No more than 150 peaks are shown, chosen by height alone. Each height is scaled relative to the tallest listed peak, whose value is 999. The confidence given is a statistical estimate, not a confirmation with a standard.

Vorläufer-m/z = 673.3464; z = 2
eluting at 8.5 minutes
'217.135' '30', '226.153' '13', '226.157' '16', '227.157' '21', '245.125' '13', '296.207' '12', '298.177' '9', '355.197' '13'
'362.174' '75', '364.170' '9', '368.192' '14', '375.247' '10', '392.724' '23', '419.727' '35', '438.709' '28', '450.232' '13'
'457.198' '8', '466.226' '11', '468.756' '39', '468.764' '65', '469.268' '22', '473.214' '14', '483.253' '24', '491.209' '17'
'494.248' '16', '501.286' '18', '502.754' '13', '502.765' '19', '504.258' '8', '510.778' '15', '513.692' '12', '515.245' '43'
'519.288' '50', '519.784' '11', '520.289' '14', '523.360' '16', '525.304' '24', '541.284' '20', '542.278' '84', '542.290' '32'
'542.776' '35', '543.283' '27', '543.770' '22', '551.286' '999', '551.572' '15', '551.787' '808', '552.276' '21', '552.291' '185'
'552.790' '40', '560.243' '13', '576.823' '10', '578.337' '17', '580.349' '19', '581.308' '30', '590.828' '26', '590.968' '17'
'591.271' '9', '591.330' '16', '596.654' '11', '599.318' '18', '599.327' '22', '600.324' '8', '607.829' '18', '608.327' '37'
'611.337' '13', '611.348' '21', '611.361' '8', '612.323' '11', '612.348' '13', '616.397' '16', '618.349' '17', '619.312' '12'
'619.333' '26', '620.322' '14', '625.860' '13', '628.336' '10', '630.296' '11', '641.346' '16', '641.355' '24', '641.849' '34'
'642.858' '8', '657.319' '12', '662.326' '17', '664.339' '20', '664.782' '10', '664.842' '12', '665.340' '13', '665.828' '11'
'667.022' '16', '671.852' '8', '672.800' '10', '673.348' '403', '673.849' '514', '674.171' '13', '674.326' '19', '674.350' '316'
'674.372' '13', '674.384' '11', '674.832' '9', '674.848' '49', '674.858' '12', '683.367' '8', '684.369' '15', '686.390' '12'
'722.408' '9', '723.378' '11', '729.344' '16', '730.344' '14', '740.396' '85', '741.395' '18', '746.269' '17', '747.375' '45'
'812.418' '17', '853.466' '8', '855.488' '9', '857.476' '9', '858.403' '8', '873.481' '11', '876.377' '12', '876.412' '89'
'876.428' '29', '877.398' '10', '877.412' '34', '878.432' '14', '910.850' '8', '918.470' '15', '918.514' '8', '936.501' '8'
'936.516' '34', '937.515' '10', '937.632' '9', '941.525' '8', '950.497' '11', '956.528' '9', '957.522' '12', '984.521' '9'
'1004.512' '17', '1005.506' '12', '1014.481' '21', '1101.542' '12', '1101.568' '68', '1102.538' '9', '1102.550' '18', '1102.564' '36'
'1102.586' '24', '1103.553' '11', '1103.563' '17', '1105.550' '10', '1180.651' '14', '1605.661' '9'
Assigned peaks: 362.174: y3, 491.209: y4, 619.312: y5, 747.375: y6, 876.412: y7, 438.709: y7++, 1004.512: y8, 502.754: y8++, 1101.568: y9, 551.286: y9++, 607.829: y10++, 599.318: b5, 855.488: b7, 984.521: b8, 541.284: b9++, 1180.651: b10, 590.828: b10++, 298.177: y3-CH4SO, 473.214: y4-H2O, 812.418: y7-CH4SO, 858.403: y7-H2O, 494.248: y8-NH3++, 519.288: y9-CH4SO++, 542.278: y9-H2O++, 581.308: b5-H2O, 419.727: b7-NH3++, 217.135: a2, 956.528: a8, 641.346: p-CH4SO++, 664.339: p-H2O++, 673.348: p++, 226.157: PK internal, 355.197: PKE internal, 483.253: PKEQ internal, 515.245: EQKE internal, 611.348: PKEQK internal, 740.396: PKEQKE internal, 542.776: y9-H2O++ isotope, 551.787: y9++ isotope, 552.291: y9++ 2nd isotope, 552.790: y9++ 3rd isotope, 591.330: b10++ isotope, 600.324: b5 isotope, 612.348: PKEQK internal isotope, 664.842: p-H2O++ isotope, 665.340: p-H2O++ 2nd isotope, 673.849: p++ isotope, 674.350: p++ 2nd isotope, 741.395: PKEQKE internal isotope, 877.412: y7 isotope, 1102.564: y9 isotope, 1103.563: y9 2nd isotope
Candidate sequences:
1) MIPKEQKEPVM(ox) (very high, 99%)
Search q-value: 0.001
From protein: Myozenin-3 (Myoz3, Q8R4E4)
Protein's organism: Mus musculus
Measured neutral mass: 1344.678 Da
Residues the ladder does not order: none

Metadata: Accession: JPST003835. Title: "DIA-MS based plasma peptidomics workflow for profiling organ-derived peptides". The sample was obtained from Mus musculus. Conditions of this sample: material: muscle; extract: endogenous peptide extract. The peptides were not produced by a protease digestion step. Measured on timsTOF HT.